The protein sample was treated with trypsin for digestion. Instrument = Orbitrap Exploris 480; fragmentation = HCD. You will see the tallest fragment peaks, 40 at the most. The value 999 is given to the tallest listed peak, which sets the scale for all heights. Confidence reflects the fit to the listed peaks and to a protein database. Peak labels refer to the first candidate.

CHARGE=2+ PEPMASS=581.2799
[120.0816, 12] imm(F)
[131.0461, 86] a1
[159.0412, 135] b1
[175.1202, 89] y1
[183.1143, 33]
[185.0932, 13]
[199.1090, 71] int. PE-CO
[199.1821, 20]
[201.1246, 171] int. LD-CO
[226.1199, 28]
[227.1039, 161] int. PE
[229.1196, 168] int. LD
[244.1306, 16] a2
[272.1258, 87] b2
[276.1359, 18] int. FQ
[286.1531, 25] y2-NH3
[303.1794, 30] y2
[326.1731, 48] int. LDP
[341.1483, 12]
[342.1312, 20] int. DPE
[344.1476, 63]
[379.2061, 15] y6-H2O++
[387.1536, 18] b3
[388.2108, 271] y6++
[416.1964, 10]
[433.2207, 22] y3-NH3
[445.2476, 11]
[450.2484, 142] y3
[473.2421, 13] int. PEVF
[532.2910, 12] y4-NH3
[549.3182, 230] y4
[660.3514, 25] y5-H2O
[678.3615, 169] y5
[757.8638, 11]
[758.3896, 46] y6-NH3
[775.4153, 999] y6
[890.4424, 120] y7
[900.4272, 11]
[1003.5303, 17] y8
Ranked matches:
1. (carb)-DLDPEVFQR, probability 0.90
Modifications: carbamylation on the N-terminus
Formula: C50H76N14O18
Bond coverage: 8 of 8
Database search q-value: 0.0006
Neutral mass: 1160.545 Da